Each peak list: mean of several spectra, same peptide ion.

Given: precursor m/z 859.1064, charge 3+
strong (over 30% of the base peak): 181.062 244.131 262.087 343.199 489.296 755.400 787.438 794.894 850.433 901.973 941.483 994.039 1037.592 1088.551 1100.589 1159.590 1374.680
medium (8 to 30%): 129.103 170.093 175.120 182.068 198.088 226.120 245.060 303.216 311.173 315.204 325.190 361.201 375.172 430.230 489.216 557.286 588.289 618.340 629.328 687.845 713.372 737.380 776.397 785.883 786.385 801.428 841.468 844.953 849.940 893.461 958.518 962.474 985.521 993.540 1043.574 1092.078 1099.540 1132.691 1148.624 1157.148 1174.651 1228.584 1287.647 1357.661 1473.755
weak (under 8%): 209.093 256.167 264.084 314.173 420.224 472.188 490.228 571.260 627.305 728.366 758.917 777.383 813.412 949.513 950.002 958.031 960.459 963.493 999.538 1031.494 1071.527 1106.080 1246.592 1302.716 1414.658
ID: NM[Oxidation]IN[Deamidated]VALNN[Deamidated]GTLQHPVKGVHTGSR
Certainty: very likely
Molecular formula: C108H179N35O36S | Matched intensity: 38% | Cleavages seen: 17 of 23 | Protein's organism: Escherichia coli | Stretches of unproven order: N1-M2, T11-L12, P15-V16, G18-V19, T21-S23
Annotated peaks:
  175.12 y1
  198.09 b2-CH4SO
  245.06 b2-NH3
  262.09 b2
  311.17 b3-CH4SO
  325.19 TLQ-H2O internal
  343.20 TLQ internal
  375.17 b3
  420.22 y4
  472.19 b4-H2O
  557.29 y5
  571.26 b5-H2O
  713.37 y7
  758.92 y14++
  787.44 y15++
  841.47 y8
  844.95 y16++
  893.46 y17-NH3++
  901.97 y17++
  949.51 y18-H2O++
  950.00 y18-NH3++
  958.52 y18++
  985.52 y19-NH3++
  994.04 y19++
  1037.59 y10
  1043.57 y20++
  1092.08 y21-H2O++
  1174.65 y11
  1302.72 y12

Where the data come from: The sample under study is from Escherichia coli. For these spectra the fragmentation method was HCD.